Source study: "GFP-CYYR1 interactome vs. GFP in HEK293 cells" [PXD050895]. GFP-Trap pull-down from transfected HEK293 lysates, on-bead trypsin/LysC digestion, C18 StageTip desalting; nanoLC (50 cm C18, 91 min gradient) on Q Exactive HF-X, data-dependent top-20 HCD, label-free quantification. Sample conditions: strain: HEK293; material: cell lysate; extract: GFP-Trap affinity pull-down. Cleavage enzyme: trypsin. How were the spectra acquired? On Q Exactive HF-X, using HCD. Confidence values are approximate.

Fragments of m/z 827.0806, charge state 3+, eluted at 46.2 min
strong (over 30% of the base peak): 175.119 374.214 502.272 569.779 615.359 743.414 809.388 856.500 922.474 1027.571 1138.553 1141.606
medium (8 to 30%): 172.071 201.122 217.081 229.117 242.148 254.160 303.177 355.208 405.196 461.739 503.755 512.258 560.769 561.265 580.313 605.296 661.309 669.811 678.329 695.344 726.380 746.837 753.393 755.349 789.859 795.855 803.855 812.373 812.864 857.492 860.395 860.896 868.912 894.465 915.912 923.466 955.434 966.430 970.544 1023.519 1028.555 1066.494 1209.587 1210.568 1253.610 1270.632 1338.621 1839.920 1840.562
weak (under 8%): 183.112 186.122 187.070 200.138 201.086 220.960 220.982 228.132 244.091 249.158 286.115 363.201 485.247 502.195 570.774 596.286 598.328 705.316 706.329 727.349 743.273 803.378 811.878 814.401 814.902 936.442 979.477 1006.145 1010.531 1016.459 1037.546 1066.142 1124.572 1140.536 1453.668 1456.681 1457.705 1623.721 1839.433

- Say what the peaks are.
  y1+: 175.119
y2+: 303.177
y3+: 374.214
y4+: 502.272
y5+: 615.359
y6+: 743.414
y7+: 856.500
y8+: 970.544
y9+: 1027.571
y10+: 1141.606
y11+: 1270.632
b2+: 254.160
b3+: 355.208
b5+: 580.313
b6+: 695.344
b7+: 809.388
b7++: 405.196
b8+: 922.474
b8++: 461.739
b9+: 1023.519
b9++: 512.258
b10+: 1138.553
b10++: 569.779
b11+: 1209.587
b11++: 605.296
b12+: 1338.621
b12++: 669.811
b14++: 755.349
b15+: 1623.721
b15++: 812.373
b16++: 868.912
y4-NH3+: 485.247
y5-NH3+: 598.328
y6-NH3+: 726.380
y9-NH3+: 1010.531
y10-NH3+: 1124.572
y11-NH3+: 1253.610
b9-NH3++: 503.755
b10-H2O++: 560.769
b10-NH3++: 561.265
b11-H2O++: 596.286
b12-NH3++: 661.309
b14-NH3++: 746.837
b15-NH3++: 803.855
b16-NH3++: 860.395
int(NG): 172.071
int(DA): 187.070
int(NL-CO): 200.138
int(AE): 201.086
int(TD): 217.081
int(NL): 228.132
int(IQ): 242.148
int(QD): 244.091
int(NGN): 286.115
b16-NH3++ M+1: 860.896

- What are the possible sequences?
  RPTPQDNLTDAENGNIQLQAQR
ID confidence: 99%

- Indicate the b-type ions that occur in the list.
  b2, b3, b5, b6, b7, b8, b9, b10, b11, b12, b14, b15 and b16.

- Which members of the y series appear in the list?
  y1, y2, y3, y4, y5, y6, y7, y8, y9, y10 and y11.